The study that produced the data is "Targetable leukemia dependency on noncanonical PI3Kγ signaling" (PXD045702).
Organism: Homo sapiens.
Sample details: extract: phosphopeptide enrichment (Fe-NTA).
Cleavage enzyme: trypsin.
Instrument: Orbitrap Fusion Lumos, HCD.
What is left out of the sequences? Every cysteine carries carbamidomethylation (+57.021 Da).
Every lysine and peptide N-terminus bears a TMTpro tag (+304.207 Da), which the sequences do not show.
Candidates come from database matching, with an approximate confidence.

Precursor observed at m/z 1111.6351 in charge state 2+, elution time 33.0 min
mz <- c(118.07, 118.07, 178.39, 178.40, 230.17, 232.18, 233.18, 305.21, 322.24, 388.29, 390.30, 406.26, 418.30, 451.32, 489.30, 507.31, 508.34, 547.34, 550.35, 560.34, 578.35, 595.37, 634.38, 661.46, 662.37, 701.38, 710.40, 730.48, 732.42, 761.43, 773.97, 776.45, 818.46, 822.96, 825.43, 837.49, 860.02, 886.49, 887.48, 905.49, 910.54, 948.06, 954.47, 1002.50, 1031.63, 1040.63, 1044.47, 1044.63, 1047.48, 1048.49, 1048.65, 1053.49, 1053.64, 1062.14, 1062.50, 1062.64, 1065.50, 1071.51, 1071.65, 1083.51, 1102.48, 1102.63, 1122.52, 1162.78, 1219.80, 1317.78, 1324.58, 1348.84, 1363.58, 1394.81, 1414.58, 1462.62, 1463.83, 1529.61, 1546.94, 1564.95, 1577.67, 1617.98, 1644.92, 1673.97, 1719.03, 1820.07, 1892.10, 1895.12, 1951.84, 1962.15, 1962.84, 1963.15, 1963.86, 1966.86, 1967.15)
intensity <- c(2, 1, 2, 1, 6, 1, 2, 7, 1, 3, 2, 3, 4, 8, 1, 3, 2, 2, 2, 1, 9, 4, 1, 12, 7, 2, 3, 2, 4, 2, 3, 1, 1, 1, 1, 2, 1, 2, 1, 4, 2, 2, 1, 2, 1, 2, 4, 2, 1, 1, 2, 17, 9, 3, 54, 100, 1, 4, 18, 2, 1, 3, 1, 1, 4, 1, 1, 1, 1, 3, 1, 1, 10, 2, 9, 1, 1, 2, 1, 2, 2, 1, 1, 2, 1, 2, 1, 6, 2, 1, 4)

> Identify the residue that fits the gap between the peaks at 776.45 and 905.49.
The gap comes to 129.04. The residue that fits is glutamate (E), residue mass 129.04.

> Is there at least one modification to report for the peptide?
Yes, modified as follows: phosphorylation on S9.

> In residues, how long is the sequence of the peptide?
The peptide is 12 residues long.

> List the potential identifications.
  TTAPTEGKS(+79.97)PLK | 99%

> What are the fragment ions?
1062.64 is parent-H3PO4++ | 661.46 is y3+ | 1463.83 is b9-H3PO4+ | 578.35 is b3+ | 1546.94 is y9-H3PO4+ | 451.32 is y1+ | 305.21 is intact tag | 732.42 is b9-H3PO4++ | 905.49 is b6+ | 1219.80 is y6-H3PO4+ | 1102.63 is parent-H2O++ | 773.97 is y9-H3PO4++ | 406.26 is b1+ | 507.31 is b2+ | 1394.81 is b8+ | 837.49 is b11-H3PO4++ | 730.48 is y4-H3PO4+ | 1673.97 is b11-H3PO4+ | 1719.03 is y11-H3PO4+ | 550.35 is a3+ | 1617.98 is y10-H3PO4+ | 776.45 is b5+ | 887.48 is b6-H2O+ | 1162.78 is y5-H3PO4+ | 1644.92 is y9+ | 860.02 is y11-H3PO4++ | 560.34 is b3-H2O+ | 1348.84 is y7-H3PO4+ | 1317.78 is y6+ | 822.96 is y9++ | 489.30 is b2-H2O+

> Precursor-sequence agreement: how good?
The theoretical value, m/z 1111.6343, yields a relative error of +0.7 ppm.

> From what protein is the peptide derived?
RNA-binding protein 15 (RBM15, Q96T37), residues 733 to 744.